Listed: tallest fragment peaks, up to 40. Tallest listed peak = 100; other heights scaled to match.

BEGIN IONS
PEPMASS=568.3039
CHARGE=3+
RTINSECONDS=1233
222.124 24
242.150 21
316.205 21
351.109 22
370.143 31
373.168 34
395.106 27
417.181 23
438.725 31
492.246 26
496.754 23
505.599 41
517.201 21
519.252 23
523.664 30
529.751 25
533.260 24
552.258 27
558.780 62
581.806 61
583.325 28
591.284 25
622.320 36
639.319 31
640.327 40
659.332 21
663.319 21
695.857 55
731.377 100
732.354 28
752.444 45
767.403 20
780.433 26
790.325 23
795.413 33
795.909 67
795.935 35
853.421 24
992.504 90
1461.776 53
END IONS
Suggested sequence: LGAALDGLSEKDKETR
Confidence in the match: 90%
Alternatives: nothing close
PTMs: none | Chemical formula: C71H123N21O27 | Intensity explained: 38% | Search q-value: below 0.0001
Annotated peaks: y8 992.504 | y8^2 496.754 | y10^2 581.806 | y11^2 639.319 | y12^2 695.857 | y13 1461.776 | y13^2 731.377 | y15^2 795.413 | b3 242.150 | b9-H2O 780.433 | int(EKD) 373.168

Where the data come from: The biological source of the sample is Brucella abortus. The sample: material: cell lysate; extract: Strep-tag affinity pull-down of MpcA (MagStrep XT beads). Digest: trypsin. MS/MS acquired on timsTOF Pro.